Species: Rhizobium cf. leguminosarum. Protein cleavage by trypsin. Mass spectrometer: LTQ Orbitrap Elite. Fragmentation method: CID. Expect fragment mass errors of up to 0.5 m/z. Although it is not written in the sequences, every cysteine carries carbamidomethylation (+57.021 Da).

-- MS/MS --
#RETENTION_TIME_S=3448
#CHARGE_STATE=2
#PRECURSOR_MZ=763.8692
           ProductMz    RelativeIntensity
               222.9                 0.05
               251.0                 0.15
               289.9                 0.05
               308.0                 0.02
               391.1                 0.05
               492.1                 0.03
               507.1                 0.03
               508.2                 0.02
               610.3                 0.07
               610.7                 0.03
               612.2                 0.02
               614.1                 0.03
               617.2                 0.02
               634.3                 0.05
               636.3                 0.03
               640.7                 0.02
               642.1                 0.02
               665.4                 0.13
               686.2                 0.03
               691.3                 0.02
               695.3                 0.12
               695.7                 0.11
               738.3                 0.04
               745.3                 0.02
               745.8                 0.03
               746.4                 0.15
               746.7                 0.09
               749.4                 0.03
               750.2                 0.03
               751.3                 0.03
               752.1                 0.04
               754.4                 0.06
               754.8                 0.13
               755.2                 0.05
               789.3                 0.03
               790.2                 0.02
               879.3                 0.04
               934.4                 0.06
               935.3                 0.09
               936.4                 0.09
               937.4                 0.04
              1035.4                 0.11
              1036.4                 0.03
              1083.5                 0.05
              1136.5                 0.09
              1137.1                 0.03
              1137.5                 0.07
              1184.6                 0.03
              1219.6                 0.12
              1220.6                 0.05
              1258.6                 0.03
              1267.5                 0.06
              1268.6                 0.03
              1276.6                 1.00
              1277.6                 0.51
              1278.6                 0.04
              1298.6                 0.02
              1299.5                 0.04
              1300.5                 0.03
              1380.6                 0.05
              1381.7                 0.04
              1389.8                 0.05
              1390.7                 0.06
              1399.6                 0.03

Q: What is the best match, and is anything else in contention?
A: HIGPSPAEMTDMLK [0.99]

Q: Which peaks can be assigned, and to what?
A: 391.1 [y(3) +MLK] | 738.3 [y(6) +MTD] | 1035.4 [y(9) +PAE] | 1219.6 [y(11) +PS] | 610.3 [y(11) 2+] | 1276.6 [y(12) +G] | 1389.8 [y(13) +I] | 695.3 [y(13) 2+] | 251.0 [b(2) +HI] | 308.0 [b(3) +G] | 492.1 [b(5) +PS] | 789.3 [b(8) +PAE] | 1136.5 [b(11) +MTD] | 1267.5 [b(12) +M] | 1380.6 [b(13) +L] | 1258.6 [y(12)-H2O] | 754.8 [parent-H2O 2+] | 1036.4 [y(9) M+1] | 1220.6 [y(11) M+1] | 1268.6 [b(12) M+1] | 1277.6 [y(12) M+1] | 1381.7 [b(13) M+1]

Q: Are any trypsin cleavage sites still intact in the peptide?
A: Zero.

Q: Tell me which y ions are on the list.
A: y3, y6, y9, y11, y12 and y13.

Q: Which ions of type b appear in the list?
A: b2, b3, b5, b8, b11, b12 and b13.